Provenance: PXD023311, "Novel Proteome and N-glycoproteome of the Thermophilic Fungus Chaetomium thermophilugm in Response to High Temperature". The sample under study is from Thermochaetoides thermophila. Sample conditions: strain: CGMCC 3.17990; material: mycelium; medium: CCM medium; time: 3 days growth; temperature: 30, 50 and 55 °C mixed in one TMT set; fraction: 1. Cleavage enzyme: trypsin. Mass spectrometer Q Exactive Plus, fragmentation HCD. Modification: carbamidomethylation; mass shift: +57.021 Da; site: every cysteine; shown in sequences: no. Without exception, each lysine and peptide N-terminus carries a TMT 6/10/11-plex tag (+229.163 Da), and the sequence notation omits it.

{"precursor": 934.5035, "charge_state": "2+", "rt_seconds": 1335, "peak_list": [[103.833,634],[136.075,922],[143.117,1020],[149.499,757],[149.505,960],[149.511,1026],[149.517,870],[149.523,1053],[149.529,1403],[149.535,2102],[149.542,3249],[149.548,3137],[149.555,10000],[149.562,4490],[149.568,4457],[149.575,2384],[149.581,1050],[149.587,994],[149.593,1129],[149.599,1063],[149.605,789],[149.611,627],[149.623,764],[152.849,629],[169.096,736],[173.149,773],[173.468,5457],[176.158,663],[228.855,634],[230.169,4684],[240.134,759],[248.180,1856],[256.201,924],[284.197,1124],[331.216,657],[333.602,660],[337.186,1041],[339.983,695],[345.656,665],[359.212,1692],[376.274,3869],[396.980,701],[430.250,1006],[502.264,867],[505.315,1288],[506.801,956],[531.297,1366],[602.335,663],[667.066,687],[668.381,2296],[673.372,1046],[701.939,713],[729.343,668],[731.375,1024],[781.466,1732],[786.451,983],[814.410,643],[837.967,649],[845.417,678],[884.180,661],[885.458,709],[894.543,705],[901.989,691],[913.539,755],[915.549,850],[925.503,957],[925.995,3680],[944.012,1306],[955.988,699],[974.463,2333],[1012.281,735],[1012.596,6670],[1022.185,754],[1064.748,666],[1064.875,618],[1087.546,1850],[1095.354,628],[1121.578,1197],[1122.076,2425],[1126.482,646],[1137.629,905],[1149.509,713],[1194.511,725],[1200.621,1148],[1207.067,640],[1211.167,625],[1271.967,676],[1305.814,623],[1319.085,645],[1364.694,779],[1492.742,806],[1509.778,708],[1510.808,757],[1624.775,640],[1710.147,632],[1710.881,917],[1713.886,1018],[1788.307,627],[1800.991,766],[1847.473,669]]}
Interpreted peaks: 376.27 is y1; 505.32 is y2; 668.38 is y3; 781.47 is y4; 894.54 is y5; 1137.63 is y7; 1509.78 is y11; 359.21 is b1; 430.25 is b2; 531.30 is b3; 602.34 is b4; 731.38 is b5; 845.42 is b6; 974.46 is b7; 1087.55 is b8; 1200.62 is b9; 1492.74 is b11; 331.22 is a1; 925.50 is precursor-H2O(2+); 926.00 is precursor-NH3(2+); 136.08 is imm Y; 230.17 is whole tag
Proposed sequence: EATAENELLYEK
Probability correct: 0.99
Elemental formula: C77[13C]8H136N16[15N]2O28
Calculated monoisotopic mass: 1866.9981 Da
Precursor error: -3.0 ppm
Share of listed intensity explained: 26%
Protein: Putative rho guanyl-nucleotide exchange factor (CTHT_0036870, G0S7M6)
Order taken from the database: none